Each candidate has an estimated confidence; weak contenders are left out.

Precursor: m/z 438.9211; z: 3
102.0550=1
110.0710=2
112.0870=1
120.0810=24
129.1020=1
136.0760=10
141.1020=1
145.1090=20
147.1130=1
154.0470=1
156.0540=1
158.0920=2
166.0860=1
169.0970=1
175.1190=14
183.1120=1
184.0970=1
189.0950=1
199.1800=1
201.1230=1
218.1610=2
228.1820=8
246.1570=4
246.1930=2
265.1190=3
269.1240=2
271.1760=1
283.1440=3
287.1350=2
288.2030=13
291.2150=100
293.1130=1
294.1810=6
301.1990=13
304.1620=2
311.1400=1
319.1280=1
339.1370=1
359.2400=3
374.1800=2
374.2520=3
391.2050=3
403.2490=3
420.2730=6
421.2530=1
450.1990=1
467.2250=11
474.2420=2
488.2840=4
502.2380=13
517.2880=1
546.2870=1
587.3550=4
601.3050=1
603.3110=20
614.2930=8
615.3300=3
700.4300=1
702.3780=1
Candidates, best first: {"[iTRAQ4plex]-N[Deamidated]GGQILIADLR": 0.95}
Mods: an iTRAQ 4-plex tag on the N-terminus and deamidation on N1; Chemical formula: C54[13C]3H99N16[15N]O18; Theoretical neutral mass: 1313.7425 Da; Mass error: -0.8 ppm; Source protein: Protein SEC13 homolog (Sec13, Q9D1M0); Residues: 44-54; Species: Mus musculus; Residues the ladder does not order: N1-G3, I7-D9
Assignments:
102.0550=1 = ?
110.0710=2 = ?
112.0870=1 = immonium R-NH3
120.0810=24 = ?
129.1020=1 = ?
136.0760=10 = ?
141.1020=1 = ?
145.1090=20 = whole tag
147.1130=1 = ?
154.0470=1 = ?
156.0540=1 = ?
158.0920=2 = y(1)-NH3
166.0860=1 = ?
169.0970=1 = ?
175.1190=14 = y(1)
183.1120=1 = ?
184.0970=1 = ?
189.0950=1 = ?
199.1800=1 = ?
201.1230=1 = ?
218.1610=2 = ?
228.1820=8 = ?
246.1570=4 = ?
246.1930=2 = ?
265.1190=3 = ?
269.1240=2 = ?
271.1760=1 = y(2)-NH3
283.1440=3 = ?
287.1350=2 = ?
288.2030=13 = y(2)
291.2150=100 = ?
293.1130=1 = ?
294.1810=6 = y(5)^2+
301.1990=13 = ?
304.1620=2 = ?
311.1400=1 = ?
319.1280=1 = ?
339.1370=1 = ?
359.2400=3 = ?
374.1800=2 = b(3)
374.2520=3 = ?
391.2050=3 = ?
403.2490=3 = ?
420.2730=6 = ?
421.2530=1 = ?
450.1990=1 = ?
467.2250=11 = ?
474.2420=2 = a(4)
488.2840=4 = ?
502.2380=13 = b(4)
517.2880=1 = ?
546.2870=1 = ?
587.3550=4 = y(5)
601.3050=1 = ?
603.3110=20 = ?
614.2930=8 = ?
615.3300=3 = b(5)
700.4300=1 = y(6)
702.3780=1 = ?

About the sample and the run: The sample was sourced from Mus musculus. Conditions of this sample: material: sperm; itraq mix: Cmtm4 knockout and wild type. Protein cleavage by trypsin. Note that the instrument was Q Exactive.